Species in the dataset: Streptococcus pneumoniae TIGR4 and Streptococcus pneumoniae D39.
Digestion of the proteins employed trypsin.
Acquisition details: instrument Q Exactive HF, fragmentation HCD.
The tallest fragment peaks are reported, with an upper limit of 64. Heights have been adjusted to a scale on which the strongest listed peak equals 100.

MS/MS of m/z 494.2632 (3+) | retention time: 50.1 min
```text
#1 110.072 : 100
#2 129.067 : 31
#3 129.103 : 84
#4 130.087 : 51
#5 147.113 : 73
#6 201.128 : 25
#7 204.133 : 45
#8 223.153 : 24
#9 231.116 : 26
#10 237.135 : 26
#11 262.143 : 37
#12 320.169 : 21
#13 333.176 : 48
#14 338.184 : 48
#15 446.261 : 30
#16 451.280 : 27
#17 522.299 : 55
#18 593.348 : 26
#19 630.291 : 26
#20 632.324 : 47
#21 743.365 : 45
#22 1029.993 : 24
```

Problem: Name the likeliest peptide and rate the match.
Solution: SIHIAAQQGEIADK
Chance of being right: 99%

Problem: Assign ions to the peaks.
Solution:
110.072,Imm-H
129.103,y1-H2O
130.087,y1-NH3
147.113,y1
262.143,y2
320.169,b3-H2O
333.176,y3
338.184,b3
446.261,y4
522.299,b5
593.348,b6
632.324,y6
743.365,y7-NH3

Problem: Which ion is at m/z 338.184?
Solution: At m/z 338.184: b3, corresponding to the first 3 residues (SIH), charge 1+.

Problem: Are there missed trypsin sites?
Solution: None.

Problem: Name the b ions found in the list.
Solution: b3, b5 and b6.

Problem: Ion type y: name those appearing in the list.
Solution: y1, y2, y3, y4 and y6.